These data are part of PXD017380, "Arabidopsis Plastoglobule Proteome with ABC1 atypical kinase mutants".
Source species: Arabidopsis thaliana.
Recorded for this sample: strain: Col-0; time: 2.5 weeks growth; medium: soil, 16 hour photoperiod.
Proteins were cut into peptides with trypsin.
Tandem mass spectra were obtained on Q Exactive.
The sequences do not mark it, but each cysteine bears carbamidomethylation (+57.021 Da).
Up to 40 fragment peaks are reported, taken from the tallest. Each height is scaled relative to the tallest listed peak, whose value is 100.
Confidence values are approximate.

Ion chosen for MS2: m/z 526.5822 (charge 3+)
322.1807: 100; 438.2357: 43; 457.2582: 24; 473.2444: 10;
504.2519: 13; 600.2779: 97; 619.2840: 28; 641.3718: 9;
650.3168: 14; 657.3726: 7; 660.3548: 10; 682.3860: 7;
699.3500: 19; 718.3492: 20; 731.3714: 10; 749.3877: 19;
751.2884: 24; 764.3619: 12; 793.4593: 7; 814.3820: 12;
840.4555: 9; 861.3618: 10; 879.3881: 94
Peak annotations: b4 438.24; y4 600.28; b6 650.32; y5 699.35; b7 764.36; y6 814.38; b8 879.39
Interpretation: KPPDPDNDVYDFR - fairly high
Modifications: none
Monoisotopic mass: 1576.7158 Da
Mass error: +5.7 ppm
Matched intensity: 49%
Bond coverage: 5 of 12
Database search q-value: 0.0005
Order not shown by the fragments: K1-D4, P5-D6, Y10-R13